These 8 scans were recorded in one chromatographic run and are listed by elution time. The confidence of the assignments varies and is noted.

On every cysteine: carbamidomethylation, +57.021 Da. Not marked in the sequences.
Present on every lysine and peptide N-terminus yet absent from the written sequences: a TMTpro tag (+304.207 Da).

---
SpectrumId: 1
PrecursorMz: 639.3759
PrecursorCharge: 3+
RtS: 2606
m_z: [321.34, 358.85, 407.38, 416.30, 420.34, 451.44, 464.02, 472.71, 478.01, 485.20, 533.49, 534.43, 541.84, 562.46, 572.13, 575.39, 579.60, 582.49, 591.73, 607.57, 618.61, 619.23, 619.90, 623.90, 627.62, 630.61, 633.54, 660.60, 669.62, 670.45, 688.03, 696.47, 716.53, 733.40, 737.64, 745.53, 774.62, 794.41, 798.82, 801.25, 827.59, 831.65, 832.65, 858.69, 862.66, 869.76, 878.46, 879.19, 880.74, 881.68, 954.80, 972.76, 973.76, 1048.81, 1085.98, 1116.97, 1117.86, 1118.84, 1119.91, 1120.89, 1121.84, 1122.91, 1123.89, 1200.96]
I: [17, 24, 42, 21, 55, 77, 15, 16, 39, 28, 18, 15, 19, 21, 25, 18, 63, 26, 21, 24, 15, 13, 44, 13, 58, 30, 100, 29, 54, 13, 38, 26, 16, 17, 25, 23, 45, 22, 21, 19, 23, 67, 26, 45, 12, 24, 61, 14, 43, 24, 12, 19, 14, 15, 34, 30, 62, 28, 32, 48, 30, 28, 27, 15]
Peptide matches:
1. LLENPTIN[Deamidated]HQK (0.99)
Labelled peaks: 358.85 is y3(2+) | 451.44 is y1 | 478.01 is b6-H2O(2+) | 562.46 is y2-NH3 | 572.13 is y7(2+) | 579.60 is y2 | 633.54 is p-H2O(3+) | 660.60 is b3 | 669.62 is b9(2+) | 716.53 is y3 | 774.62 is b4 | 831.65 is y4 | 832.65 is y4+i | 972.76 is b6 | 973.76 is b6+i | 1200.96 is b8

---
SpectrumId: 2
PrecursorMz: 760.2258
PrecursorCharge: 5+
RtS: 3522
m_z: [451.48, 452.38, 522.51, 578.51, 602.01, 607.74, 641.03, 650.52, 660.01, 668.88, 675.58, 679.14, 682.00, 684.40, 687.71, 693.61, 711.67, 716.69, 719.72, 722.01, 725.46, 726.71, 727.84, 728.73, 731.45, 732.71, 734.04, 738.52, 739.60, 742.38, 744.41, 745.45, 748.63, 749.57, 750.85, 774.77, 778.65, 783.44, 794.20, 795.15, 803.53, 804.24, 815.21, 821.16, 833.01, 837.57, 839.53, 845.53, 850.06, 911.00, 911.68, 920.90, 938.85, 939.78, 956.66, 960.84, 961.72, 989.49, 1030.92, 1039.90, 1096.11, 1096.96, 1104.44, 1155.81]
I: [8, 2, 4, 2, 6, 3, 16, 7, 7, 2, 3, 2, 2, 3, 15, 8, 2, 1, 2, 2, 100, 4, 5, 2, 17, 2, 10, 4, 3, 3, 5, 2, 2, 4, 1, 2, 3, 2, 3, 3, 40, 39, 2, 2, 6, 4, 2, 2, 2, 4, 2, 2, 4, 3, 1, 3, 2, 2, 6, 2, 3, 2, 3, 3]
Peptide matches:
1. KQEGPATQVDSAVGTLPATSPQSTSVQAK with an M+1 precursor (0.85)
2. something else (0.15)
Labelled peaks: 451.48 is y1 | 452.38 is y1+i | 522.51 is y2 | 650.52 is y3 | 731.45 is y4-H2O | 749.57 is y4 | 803.53 is y13(2+) | 1039.90 is b15(2+)

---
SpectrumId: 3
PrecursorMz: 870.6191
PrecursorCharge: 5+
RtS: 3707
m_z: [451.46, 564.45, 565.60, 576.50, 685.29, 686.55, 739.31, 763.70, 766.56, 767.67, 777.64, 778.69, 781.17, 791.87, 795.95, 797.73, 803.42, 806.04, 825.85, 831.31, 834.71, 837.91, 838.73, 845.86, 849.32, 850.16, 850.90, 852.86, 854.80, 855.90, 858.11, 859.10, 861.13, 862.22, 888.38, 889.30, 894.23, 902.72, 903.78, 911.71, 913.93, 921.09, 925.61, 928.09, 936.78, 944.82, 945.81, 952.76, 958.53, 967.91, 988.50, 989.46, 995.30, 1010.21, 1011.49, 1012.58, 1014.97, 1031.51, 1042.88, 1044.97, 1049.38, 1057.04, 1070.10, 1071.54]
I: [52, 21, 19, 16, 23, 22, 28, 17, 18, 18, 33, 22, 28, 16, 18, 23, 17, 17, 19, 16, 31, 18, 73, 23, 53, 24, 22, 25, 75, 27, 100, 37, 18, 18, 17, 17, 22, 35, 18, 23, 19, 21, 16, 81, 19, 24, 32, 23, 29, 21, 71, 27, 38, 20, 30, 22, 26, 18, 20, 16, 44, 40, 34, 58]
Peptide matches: unidentified

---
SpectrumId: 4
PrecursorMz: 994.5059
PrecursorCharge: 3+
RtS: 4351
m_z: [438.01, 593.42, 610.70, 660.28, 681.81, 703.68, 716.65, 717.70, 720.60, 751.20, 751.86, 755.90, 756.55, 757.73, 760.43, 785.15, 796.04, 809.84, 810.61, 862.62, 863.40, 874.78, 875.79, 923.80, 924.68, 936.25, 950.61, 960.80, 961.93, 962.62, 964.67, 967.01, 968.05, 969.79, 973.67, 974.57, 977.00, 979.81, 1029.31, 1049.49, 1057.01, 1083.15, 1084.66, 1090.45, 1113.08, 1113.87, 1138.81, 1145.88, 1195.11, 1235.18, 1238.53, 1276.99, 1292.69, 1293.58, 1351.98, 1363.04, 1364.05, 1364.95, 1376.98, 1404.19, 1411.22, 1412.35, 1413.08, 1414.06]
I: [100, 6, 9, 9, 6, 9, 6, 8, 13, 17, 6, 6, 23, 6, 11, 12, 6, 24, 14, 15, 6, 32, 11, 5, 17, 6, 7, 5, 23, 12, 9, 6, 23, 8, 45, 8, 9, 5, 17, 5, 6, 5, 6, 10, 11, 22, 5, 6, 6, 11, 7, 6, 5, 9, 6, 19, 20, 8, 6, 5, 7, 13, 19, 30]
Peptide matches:
1. GCAYPAPYLDEYGETDPGLKR with an M+1 precursor (0.99)
Labelled peaks: 438.01 is y5(2+) | 593.42 is b3 | 610.70 is y8(2+) | 703.68 is y3-NH3 | 720.60 is y3 or y10(2+) | 756.55 is b4 | 757.73 is b4+i | 785.15 is y11(2+) | 874.78 is y5 | 875.79 is y5+i | 924.68 is b6 | 1029.31 is y15(2+) | 1113.08 is y17(2+) | 1276.99 is y9 | 1404.19 is b20(2+) | 1413.08 is b10

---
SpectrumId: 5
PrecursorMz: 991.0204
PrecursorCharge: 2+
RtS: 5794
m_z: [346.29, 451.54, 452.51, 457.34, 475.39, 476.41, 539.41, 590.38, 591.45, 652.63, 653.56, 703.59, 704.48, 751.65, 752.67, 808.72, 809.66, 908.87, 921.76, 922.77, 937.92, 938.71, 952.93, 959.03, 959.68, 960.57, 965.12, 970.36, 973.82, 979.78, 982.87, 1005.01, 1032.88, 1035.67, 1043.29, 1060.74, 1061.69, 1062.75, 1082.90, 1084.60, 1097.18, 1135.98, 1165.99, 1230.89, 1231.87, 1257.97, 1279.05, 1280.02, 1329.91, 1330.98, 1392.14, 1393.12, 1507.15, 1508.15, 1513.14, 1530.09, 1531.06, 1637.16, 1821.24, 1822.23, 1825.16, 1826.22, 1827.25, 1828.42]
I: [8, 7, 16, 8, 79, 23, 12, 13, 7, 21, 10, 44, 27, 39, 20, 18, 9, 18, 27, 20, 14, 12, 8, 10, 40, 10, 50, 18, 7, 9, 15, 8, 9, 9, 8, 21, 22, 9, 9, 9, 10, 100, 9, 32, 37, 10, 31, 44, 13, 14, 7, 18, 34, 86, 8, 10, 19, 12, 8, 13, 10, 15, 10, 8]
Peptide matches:
1. FSLVGIGGQDLN[Deamidated]EGNR (0.98)
Labelled peaks: 346.29 is y3 | 452.51 is b1 | 457.34 is y4-H2O | 475.39 is y4 | 476.41 is y4+i | 539.41 is b2 | 590.38 is y5 | 652.63 is b3 | 653.56 is b3+i | 703.59 is y6 | 751.65 is b4 | 752.67 is b4+i | 808.72 is b5 | 809.66 is b5+i | 921.76 is b6 | 922.77 is b6+i | 1060.74 is y10 | 1230.89 is y12 | 1279.05 is b10 | 1329.91 is y13 | 1392.14 is b11 | 1507.15 is b12 | 1513.14 is y15-NH3 | 1530.09 is y15

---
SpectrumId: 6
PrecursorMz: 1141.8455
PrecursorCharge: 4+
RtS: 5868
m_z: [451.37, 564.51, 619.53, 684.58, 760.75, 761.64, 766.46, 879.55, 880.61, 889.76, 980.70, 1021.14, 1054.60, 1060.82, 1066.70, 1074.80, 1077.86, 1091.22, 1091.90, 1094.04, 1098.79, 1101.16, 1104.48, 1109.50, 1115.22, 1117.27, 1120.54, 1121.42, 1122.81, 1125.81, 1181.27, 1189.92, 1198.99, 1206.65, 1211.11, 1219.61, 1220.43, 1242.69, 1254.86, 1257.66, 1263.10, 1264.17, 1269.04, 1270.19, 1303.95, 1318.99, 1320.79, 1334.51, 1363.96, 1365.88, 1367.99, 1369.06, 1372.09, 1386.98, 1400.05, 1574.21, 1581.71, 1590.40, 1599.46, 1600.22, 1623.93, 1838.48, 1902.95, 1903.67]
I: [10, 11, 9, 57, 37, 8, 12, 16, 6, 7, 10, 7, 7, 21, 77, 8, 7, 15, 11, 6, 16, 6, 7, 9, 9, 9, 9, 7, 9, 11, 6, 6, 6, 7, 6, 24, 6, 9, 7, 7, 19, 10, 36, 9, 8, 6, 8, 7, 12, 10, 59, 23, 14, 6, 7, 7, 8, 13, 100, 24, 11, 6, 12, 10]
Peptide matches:
1. NAEFLTCNIPTSNASNNMVTTEKVEN[Deamidated]GQEPVIK with an M+1 precursor (0.85)
2. something else (0.15)
Labelled peaks: 451.37 is y1 | 564.51 is y2 | 619.53 is b3 | 684.58 is b9(2+) | 760.75 is y4 | 761.64 is y4+i | 766.46 is b4 | 879.55 is b5 | 880.61 is b5+i | 889.76 is y5 | 980.70 is b6 | 1066.70 is y24(3+) | 1074.80 is y7 | 1091.22 is y14(2+) | 1242.69 is b20(2+) | 1263.10 is y17(2+) | 1318.99 is y9 | 1363.96 is y19(2+) | 1574.21 is b23(2+)

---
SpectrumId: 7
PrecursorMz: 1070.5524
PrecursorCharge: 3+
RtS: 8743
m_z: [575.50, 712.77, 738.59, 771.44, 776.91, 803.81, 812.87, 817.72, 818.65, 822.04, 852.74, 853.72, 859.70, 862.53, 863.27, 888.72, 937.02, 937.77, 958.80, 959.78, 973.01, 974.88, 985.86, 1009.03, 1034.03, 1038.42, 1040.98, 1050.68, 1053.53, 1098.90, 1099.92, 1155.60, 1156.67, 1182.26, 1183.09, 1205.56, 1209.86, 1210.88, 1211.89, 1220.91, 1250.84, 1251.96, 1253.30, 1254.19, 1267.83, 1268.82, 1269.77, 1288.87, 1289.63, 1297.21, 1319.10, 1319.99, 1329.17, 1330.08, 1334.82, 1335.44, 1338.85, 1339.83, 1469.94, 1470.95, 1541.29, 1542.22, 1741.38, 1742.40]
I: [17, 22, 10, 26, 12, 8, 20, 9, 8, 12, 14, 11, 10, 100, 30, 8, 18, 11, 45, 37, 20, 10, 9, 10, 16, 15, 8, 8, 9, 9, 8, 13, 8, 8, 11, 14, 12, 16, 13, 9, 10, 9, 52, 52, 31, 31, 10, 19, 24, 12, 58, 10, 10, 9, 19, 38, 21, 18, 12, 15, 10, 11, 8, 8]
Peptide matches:
1. VVALGEVPDGTVVTVMAGNDENYSAELR (0.35)
2. VVALGDVPDGTLVTVMAGNDENYSAELR (0.25)
3. something else (0.40)
The fragments do not clearly separate these candidates.
Labelled peaks for the leading candidate: 575.50 is y5 | 738.59 is y6 | 812.87 is b14-H2O(2+) | 852.74 is y7 | 937.02 is b16(2+) | 1210.88 is y10 | 1211.89 is y10+i | 1253.30 is y24-H2O(2+) | 1267.83 is y11 | 1268.82 is y11+i | 1319.10 is y25(2+) | 1338.85 is y12 | 1339.83 is y12+i | 1469.94 is y13 | 1741.38 is b15 | 1742.40 is b15+i

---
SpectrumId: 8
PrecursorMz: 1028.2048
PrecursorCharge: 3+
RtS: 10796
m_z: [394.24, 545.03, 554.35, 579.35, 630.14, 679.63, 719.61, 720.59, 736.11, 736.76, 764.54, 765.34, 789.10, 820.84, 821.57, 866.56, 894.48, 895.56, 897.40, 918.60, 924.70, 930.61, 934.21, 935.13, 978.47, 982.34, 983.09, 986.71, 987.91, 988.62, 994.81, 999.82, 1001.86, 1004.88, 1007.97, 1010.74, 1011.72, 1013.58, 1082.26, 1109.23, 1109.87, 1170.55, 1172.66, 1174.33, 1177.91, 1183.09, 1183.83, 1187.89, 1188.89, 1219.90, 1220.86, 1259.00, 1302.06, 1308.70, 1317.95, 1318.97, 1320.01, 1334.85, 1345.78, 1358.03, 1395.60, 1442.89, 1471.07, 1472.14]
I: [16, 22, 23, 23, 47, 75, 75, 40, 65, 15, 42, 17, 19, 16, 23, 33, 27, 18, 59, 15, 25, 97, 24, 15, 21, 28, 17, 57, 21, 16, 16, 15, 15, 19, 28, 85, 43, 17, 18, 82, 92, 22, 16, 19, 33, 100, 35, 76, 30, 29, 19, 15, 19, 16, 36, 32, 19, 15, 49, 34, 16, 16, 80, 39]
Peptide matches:
1. DVAQEALGVAVIGIDEGQFFPDIVEF (0.90)
Labelled peaks: 394.24 is y3 | 719.61 is y6 | 720.59 is y6+i | 764.54 is b13(2+) | 866.56 is y7 | 918.60 is b6 | 934.21 is b16-H2O(2+) | 1013.58 is y8 | 1109.23 is b19(2+) | 1183.09 is b20(2+) | 1187.89 is b9 | 1188.89 is b9+i | 1259.00 is b10 | 1358.03 is b11 | 1442.89 is y12 | 1471.07 is b12 | 1472.14 is b12+i

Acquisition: The sample is from Homo sapiens. Recorded for this sample: strain: Ramos; material: cells. Protease used: trypsin. The data were collected using CID fragmentation. Fragment m/z values are accurate only to about 0.5.